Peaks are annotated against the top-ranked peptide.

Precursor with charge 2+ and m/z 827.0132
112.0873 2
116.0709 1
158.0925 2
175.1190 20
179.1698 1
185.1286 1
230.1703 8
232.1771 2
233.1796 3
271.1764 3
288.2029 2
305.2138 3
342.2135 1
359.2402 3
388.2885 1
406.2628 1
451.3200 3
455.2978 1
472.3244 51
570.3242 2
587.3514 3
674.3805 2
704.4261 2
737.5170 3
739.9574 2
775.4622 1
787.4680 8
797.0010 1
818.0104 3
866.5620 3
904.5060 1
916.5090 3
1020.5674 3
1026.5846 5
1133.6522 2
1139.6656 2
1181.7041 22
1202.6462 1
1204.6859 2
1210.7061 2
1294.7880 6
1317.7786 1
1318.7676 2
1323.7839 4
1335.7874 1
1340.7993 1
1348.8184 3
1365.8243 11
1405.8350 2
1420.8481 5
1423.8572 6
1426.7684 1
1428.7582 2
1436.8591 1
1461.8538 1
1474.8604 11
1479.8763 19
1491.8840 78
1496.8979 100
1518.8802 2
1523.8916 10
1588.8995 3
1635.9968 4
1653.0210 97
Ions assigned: 175.1190 -> y(1) +R | 288.2029 -> y(2) +L | 359.2402 -> y(3) +A | 472.3244 -> y(4) +I | 587.3514 -> y(5) +D | 674.3805 -> y(6) +S | 787.4680 -> y(7) +L | 916.5090 -> y(8) +E | 737.5170 -> b(1) +(tmtpro)-K(tmtpro) | 866.5620 -> b(2) +E | 1181.7041 -> b(5) +LSD | 1294.7880 -> b(6) +I | 1365.8243 -> b(7) +A | 739.9574 -> b(8)^2 +L | 158.0925 -> y(1)-NH3 | 271.1764 -> y(2)-NH3 | 342.2135 -> y(3)-NH3 | 455.2978 -> y(4)-NH3 | 570.3242 -> y(5)-NH3 | 818.0104 -> prec-H2O^2 | 1653.0210 -> prec | 112.0873 -> Imm-R-NH3 | 305.2138 -> intact tag
Candidate peptides: {"(tmtpro)-K(tmtpro)ELSDIALR": "very high, 99%"}
PTMs: a TMTpro tag on the N-terminus and a TMTpro tag on K1
Molecular formula: C61[13C]14H131N15[15N]4O21
Mass error: +0.0 ppm
Intensity explained: 45%
Backbone bonds with an ion: 8 of 8
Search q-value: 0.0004
Protein: Fructose-bisphosphate aldolase C (ALDOC, P09972)
Species: Homo sapiens
Order not shown by the fragments: none

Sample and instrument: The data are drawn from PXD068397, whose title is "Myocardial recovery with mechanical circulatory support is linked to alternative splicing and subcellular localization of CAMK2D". The sample was taken from Homo sapiens. Protease for the digest: trypsin. MS/MS acquired on Q Exactive HF-X. Fragments with a clear isotope pattern were recalculated as singly charged ions.